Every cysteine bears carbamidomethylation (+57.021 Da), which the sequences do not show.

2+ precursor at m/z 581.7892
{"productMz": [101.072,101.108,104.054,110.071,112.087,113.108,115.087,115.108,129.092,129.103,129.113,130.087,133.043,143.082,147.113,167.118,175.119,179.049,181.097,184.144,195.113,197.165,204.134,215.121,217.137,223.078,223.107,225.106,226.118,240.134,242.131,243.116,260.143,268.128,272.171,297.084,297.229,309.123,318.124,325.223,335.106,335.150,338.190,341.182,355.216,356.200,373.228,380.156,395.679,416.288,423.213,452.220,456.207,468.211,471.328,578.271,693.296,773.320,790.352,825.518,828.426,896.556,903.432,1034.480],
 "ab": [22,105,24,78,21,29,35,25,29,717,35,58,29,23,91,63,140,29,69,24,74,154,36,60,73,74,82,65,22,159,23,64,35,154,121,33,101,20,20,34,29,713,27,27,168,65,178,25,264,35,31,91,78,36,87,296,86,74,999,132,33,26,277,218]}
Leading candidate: KMLPDKDCR (prob. 0.99)
PTMs: only the fixed ones | Error: +0.3 ppm | Taxon: Homo sapiens | Observed mass: 1161.564 Da
Annotated peaks: 101.108 is a(1); 104.054 is immonium M; 112.087 is immonium R-NH3; 129.113 is immonium R; 133.043 is immonium C(cam); 175.119 is y(1); 242.131 is b(2)-H2O; 243.116 is b(2)-NH3; 260.143 is b(2); 318.124 is y(2)-NH3; 335.150 is y(2); 341.182 is internal PDK; 355.216 is b(3)-H2O; 356.200 is b(3)-NH3; 373.228 is b(3); 395.679 is y(6)++; 452.220 is y(7)++; 456.207 is internal PDKD; 578.271 is y(4); 693.296 is y(5); 773.320 is y(6)-NH3; 790.352 is y(6); 828.426 is b(7); 903.432 is y(7); 1034.480 is y(8)

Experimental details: Sample: Homo sapiens. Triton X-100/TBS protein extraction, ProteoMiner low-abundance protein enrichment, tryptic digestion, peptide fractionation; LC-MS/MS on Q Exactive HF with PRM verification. Conditions of this sample: material: liver tissue; method: LC-MS/MS, Q Exactive HF. Frag. method: HCD.